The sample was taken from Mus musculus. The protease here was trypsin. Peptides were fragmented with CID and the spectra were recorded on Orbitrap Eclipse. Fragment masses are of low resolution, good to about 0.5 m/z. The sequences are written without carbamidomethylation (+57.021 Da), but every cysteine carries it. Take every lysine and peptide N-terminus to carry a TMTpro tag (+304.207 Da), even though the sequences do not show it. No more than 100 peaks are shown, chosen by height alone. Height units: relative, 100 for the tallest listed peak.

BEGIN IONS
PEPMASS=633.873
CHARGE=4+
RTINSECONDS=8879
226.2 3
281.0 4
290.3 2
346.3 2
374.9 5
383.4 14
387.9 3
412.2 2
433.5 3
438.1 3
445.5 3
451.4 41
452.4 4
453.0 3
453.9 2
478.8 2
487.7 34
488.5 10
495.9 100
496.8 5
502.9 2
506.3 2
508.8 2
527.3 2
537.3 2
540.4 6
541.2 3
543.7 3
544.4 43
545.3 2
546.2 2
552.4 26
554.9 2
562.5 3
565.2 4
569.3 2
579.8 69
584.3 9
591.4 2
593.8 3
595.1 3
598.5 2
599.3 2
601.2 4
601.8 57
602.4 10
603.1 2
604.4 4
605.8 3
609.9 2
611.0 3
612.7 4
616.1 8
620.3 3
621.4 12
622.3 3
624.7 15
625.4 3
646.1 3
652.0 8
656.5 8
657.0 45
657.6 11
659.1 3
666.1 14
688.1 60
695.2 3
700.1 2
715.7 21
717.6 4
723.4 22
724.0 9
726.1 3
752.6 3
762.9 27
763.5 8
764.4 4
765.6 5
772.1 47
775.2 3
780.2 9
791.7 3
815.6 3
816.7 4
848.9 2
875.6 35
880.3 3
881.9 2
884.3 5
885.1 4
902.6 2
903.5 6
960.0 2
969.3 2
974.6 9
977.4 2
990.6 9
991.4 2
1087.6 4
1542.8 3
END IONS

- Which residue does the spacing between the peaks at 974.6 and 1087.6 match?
  Gap 113.0: leucine or isoleucine (L/I), residue mass 113.1.

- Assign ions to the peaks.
  y(1) +K (451.4), y(3) +WQ (765.6), y(3)++ (383.4), y(5) +PQ (990.6), y(5)++ (495.9), y(6)++ +I (552.4), y(7)++ +V (601.8), y(9)++ +TA (688.1), y(10)++ +A (723.4), y(11)++ +L (780.2), y(12)++ +A (815.6), b(3) +IAD (604.4), b(4) +L (717.6), b(6) +GE (903.5), b(7) +A (974.6), b(8) +L (1087.6), b(8)++ (544.4), b(9)++ +A (579.8), b(11)++ +TA (666.1), b(12)++ +V (715.7), b(13)++ +I (772.1), b(10)-H2O++ (621.4), b(11)-H2O++ (657.0), b(13)-H2O++ (762.9), y(4)-H2O or b(15)-H2O++ (875.6), y(1) isotope (452.4), y(5) isotope (991.4)

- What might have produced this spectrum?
  IADLGEALATAVIPQWQK
Est. probability: 99%
Lower-ranked matches: none close

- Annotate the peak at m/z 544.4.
  The peak at m/z 544.4 comes from b(8)++, that is, the first 8 residues (IADLGEAL), charge 2+.

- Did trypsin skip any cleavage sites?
  Zero missed sites.

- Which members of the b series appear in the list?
  b3, b4, b6, b7, b8, b9, b11, b12 and b13.

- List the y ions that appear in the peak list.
  y1, y3, y5, y6, y7, y9, y10, y11 and y12.